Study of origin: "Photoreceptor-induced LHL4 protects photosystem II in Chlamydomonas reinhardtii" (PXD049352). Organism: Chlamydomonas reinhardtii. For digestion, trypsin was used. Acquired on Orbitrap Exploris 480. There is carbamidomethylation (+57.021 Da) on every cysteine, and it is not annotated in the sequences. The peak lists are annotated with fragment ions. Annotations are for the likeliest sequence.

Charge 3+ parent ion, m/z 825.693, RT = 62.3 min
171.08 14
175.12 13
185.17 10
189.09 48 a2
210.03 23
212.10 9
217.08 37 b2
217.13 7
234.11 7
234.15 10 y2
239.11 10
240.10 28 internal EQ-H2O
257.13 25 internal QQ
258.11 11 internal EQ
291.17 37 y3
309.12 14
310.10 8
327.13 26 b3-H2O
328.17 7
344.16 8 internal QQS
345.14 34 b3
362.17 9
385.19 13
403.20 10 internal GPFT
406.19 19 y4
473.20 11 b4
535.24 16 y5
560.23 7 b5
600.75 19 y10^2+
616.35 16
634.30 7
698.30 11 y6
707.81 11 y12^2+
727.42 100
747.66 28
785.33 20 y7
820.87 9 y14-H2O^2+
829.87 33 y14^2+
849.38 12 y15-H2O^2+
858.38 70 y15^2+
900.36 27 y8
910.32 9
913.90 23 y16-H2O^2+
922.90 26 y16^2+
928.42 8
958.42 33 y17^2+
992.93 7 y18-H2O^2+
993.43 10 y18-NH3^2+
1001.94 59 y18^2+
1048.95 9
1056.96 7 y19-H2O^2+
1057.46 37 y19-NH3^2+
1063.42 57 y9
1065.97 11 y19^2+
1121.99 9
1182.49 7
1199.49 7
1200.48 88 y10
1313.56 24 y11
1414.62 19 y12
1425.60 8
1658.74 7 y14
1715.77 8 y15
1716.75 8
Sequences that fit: {"SEQQSAEGPFTIHYN[+0.9840]SYEDGSK": 0.99}
Calculated monoisotopic mass: 2474.0510 Da | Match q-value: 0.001 | Protein's organism: Chlamydomonas reinhardtii | Order taken from the database: S1-E2, P9-F10, S21-K22